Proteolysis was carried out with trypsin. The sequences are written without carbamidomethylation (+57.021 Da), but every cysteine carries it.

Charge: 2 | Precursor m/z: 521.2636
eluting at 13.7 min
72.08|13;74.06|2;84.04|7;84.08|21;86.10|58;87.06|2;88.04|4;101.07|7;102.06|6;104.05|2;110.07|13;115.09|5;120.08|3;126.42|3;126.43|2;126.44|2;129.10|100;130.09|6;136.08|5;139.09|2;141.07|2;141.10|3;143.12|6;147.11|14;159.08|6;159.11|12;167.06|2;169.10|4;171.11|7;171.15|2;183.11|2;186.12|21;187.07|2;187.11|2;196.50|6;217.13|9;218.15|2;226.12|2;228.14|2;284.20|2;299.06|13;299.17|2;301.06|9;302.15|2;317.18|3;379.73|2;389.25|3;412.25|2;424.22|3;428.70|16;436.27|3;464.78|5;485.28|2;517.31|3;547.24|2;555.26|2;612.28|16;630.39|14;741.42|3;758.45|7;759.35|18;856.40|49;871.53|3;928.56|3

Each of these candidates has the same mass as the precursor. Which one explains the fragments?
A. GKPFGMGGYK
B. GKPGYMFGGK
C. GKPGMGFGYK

A fits best. Matched b and y ions: 8 for A, 5 for B and 5 for C.

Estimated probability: 99%
Peaks accounted for: K-NH3 immonium (84.08), M immonium (104.05), F immonium (120.08), y1-H2O (129.10), y1-NH3 (130.09), Y immonium (136.08), y1 (147.11), b2-NH3 (169.10), b2 (186.12), internal-PFG (302.15), y4 (424.22), y8^2 (428.70), internal-PFGMGG (547.24), y5 (555.26), y6 (612.28), y7 (759.35), y8 (856.40)
Apparently also in the isolation window: LGLQIQNKK [z=2] - b2 (171.11), b3 (284.20), y3 (389.25), b4 (412.25), y4 (517.31), y5 (630.39), y6 (758.45), y7 (871.53), y8 (928.56)